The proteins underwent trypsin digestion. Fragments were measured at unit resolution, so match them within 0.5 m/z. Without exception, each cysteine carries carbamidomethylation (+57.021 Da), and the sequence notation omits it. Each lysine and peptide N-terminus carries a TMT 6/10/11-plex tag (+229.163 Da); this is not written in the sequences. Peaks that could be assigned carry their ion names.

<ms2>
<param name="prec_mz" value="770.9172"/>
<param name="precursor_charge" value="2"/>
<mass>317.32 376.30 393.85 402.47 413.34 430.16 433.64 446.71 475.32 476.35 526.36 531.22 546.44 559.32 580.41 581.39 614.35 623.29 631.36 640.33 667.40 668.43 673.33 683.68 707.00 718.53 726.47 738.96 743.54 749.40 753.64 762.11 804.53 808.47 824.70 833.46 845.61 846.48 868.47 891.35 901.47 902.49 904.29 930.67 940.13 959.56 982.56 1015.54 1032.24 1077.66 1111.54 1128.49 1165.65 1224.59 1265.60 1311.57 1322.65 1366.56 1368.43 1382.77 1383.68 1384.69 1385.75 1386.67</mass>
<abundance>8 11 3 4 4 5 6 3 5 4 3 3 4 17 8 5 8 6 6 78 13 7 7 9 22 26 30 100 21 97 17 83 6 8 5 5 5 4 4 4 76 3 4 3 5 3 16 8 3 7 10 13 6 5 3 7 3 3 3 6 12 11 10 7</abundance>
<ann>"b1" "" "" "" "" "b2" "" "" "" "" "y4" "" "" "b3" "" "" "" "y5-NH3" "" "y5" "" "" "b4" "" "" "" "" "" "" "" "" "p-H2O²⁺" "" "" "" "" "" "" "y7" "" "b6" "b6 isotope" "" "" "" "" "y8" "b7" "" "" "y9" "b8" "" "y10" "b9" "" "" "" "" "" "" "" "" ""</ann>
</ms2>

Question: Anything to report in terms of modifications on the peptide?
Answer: None.

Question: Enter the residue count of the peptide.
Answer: The peptide is 11 residues long.

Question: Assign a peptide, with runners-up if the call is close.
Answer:
#1 SIENLDNLHTR: 0.99

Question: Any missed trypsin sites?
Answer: None were missed.